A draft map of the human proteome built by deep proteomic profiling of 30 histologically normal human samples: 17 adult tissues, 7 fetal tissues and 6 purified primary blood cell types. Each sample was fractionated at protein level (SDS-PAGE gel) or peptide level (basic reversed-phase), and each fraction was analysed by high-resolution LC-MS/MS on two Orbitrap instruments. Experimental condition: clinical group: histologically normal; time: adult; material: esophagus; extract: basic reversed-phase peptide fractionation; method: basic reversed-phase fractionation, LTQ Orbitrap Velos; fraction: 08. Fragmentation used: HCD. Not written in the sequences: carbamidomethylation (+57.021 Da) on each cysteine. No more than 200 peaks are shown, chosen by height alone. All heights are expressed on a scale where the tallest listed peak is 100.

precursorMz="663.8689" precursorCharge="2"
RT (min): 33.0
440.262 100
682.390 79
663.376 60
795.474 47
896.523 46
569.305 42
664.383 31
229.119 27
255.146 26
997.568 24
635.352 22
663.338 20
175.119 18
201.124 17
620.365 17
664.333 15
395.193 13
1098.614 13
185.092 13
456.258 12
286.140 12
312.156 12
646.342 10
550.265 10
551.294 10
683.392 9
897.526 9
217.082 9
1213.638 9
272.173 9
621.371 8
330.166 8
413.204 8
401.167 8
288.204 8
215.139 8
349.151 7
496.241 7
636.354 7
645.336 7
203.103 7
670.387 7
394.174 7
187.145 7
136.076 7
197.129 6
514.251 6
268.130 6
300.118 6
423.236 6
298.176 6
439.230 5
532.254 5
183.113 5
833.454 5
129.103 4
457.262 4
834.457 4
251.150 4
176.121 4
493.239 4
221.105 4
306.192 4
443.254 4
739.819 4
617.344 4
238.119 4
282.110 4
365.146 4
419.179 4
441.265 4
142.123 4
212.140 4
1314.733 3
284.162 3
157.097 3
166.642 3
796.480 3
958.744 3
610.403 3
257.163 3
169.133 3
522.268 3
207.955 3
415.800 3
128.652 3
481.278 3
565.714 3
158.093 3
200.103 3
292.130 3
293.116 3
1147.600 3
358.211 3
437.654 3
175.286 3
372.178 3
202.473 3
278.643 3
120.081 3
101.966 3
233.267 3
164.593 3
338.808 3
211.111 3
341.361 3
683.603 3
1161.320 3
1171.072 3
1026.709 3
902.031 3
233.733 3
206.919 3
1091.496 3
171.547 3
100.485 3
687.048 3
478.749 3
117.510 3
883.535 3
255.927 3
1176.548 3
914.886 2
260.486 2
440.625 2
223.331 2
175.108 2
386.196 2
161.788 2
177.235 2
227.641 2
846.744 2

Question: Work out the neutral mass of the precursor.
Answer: 1325.723 Da, which is the difference m/z − 1.00728 multiplied by 2.

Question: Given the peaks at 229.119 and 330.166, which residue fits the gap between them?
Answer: The gap amounts to 101.047; the matching residue is threonine (T) at residue mass 101.048.

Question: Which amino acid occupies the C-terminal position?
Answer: It is arginine (R).

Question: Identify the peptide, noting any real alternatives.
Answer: LDTTTLIEPAPR (0.99)

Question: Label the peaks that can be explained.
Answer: y1 at 175.12 | y2 at 272.17 | y4 at 440.26 | y5 at 569.31 | y6 at 682.39 | y7 at 795.47 | y8 at 896.52 | y9 at 997.57 | y10 at 1098.61 | y11 at 1213.64 | b2 at 229.12 | b3 at 330.17 | y1-NH3 at 158.09 | y2-NH3 at 255.15 | y4-NH3 at 423.24 | y5-H2O at 551.29 | b2-H2O at 211.11 | b3-H2O at 312.16 | b4-H2O at 413.20 | b5-H2O at 514.25 | a2 at 201.12 | int(TT-CO) at 175.11 | int(TT-H2O) at 185.09 | int(TL-CO) at 187.15 | int(TL-H2O) at 197.13 | int(TT) at 203.10 | int(TL) at 215.14 | int(DT) at 217.08 | int(EPAP) at 395.19 | int(DTTT) at 419.18 | y1+i at 176.12 | y4+i at 441.27 | y6+i at 683.39 | y7+i at 796.48 | y8+i at 897.53

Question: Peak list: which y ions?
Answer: y1, y2, y4, y5, y6, y7, y8, y9, y10 and y11.

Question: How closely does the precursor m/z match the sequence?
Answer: Theoretical m/z 663.8668; mass error +3.1 ppm.

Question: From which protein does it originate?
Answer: Crk-like protein (CRKL, P46109), residues 93 to 104.

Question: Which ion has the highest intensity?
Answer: mz=440.262; ion=y4; description=the last 4 residues (PAPR), charge 1+